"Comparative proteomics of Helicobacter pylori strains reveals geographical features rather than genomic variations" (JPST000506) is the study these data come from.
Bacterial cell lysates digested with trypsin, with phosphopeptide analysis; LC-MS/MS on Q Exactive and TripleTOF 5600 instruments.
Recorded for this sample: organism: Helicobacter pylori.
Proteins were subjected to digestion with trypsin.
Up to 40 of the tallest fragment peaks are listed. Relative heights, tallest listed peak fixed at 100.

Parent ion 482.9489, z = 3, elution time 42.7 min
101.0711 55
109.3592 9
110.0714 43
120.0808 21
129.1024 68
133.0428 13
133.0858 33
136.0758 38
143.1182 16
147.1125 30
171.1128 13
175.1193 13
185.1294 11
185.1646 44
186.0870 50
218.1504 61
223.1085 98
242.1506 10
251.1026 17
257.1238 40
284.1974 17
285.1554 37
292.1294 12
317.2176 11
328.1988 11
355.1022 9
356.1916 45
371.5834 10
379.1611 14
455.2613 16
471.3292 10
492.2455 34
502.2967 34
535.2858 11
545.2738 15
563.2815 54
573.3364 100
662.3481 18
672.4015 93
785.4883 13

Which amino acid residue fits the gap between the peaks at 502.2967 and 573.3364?
Gap: 71.0397 | Match: alanine (A) | Residue mass: 71.0371

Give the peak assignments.
101.0711 = immonium Q, 129.1024 = y1-H2O, 136.0758 = immonium Y, 143.1182 = int. AV-CO, 147.1125 = y1, 171.1128 = int. AV, 185.1294 = int. LA, 186.0870 = int. AN, 218.1504 = y2, 223.1085 = a2, 242.1506 = int. QL, 251.1026 = b2, 257.1238 = int. ANA, 284.1974 = int. LAV, 285.1554 = int. VAN, 292.1294 = int. YQ, 317.2176 = y3, 356.1916 = int. VANA, 379.1611 = b3, 492.2455 = b4, 502.2967 = y5, 535.2858 = a5, 545.2738 = b5-H2O, 563.2815 = b5, 573.3364 = y6, 662.3481 = b6, 672.4015 = y7, 785.4883 = y8

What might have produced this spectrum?
#1 SYQLAVIVANAVAK (confidence 99%)

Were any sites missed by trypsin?
There are none.